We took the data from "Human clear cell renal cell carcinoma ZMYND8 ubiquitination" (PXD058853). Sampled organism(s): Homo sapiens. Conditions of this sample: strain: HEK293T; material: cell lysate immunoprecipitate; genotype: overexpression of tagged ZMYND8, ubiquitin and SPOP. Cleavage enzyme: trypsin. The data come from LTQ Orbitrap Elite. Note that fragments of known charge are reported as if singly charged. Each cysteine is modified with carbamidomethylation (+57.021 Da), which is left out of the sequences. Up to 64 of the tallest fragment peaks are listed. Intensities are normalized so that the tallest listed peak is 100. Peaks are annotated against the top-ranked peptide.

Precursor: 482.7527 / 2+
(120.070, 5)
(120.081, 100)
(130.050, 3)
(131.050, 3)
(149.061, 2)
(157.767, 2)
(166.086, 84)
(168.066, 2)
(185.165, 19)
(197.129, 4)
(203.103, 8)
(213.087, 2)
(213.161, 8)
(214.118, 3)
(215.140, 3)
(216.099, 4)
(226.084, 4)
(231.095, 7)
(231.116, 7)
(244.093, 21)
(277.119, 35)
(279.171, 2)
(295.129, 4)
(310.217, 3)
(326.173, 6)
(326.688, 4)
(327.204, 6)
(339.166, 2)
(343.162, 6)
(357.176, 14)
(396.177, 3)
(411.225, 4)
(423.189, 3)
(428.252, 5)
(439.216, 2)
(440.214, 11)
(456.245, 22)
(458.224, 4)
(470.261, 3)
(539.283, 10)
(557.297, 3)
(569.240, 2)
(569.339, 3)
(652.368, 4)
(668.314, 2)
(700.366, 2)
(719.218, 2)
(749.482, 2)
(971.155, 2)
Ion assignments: imm. F (120.081); y1 (166.086); a2 (185.165); internal LT-H2O (197.129); b2 (213.161); internal VN (214.118); internal LT (215.140); internal NE-CO (216.099); internal NE-H2O (226.084); internal NE (244.093); y2-H2O (277.119); y2 (295.129); b3 (327.204); internal NEL-H2O (339.166); internal VNE (343.162); internal NEL (357.176); y3 (396.177); a4 (428.252); b4-NH3 (439.216); b4 (456.245); internal NELT (458.224); b6-H2O (652.368)
Best candidate: LVNELTEF - confident, 99%
PTMs: none
Formula: C44H69N9O15
Calculated mass: 963.4913 Da
Mass error: -0.5 ppm
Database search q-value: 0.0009
Order not shown by the fragments: L1-V2